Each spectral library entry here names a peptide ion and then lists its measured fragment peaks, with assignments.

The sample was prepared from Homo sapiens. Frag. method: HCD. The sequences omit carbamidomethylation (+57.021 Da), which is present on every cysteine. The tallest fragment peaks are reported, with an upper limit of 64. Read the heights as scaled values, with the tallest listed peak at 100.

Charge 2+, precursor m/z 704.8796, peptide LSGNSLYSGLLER
#1 110.072 -- 2
#2 129.103 -- 2
#3 136.076 -- 4 = imm(Y)
#4 143.118 -- 2
#5 155.118 -- 3
#6 172.072 -- 3 = internal-GN
#7 173.129 -- 12 = a2
#8 175.120 -- 11 = y1
#9 183.114 -- 3 = b2-H2O
#10 185.166 -- 2
#11 201.124 -- 13 = b2
#12 202.083 -- 2 = internal-NS
#13 215.104 -- 3
#14 240.135 -- 5 = b3-H2O
#15 241.095 -- 4 = internal-SGN-H2O
#16 253.119 -- 2
#17 258.145 -- 3 = b3
#18 259.105 -- 11 = internal-SGN
#19 304.163 -- 6 = y2
#20 309.156 -- 2
#21 326.181 -- 2
#22 327.167 -- 8
#23 328.127 -- 5
#24 344.195 -- 3 = a4
#25 346.137 -- 4 = internal-SGNS
#26 354.177 -- 2 = b4-H2O
#27 355.161 -- 4 = b4-NH3
#28 372.189 -- 5 = b4
#29 396.189 -- 6
#30 413.215 -- 3
#31 414.200 -- 9
#32 417.248 -- 9 = y3
#33 423.199 -- 3
#34 424.184 -- 9
#35 431.227 -- 3 = a5
#36 441.210 -- 8 = b5-H2O
#37 442.194 -- 6 = b5-NH3
#38 459.219 -- 6 = b5
#39 509.275 -- 4
#40 527.285 -- 5
#41 530.333 -- 3 = y4
#42 537.266 -- 2
#43 554.295 -- 3 = b6-H2O
#44 555.282 -- 3 = b6-NH3
#45 587.355 -- 20 = y5
#46 639.343 -- 2
#47 674.386 -- 57 = y6
#48 709.866 -- 2
#49 710.371 -- 2
#50 819.440 -- 4 = y7-H2O
#51 820.432 -- 3
#52 837.449 -- 100 = y7
#53 863.458 -- 2
#54 950.534 -- 33 = y8
#55 952.553 -- 3
#56 1019.558 -- 2 = y9-H2O
#57 1037.566 -- 30 = y9
#58 1039.587 -- 2
#59 1151.605 -- 7 = y10
#60 1152.623 -- 3
#61 1191.606 -- 4 = y11-NH3
#62 1208.631 -- 21 = y11
#63 1278.640 -- 4 = y12-NH3
#64 1295.663 -- 10 = y12
Certainty: 99%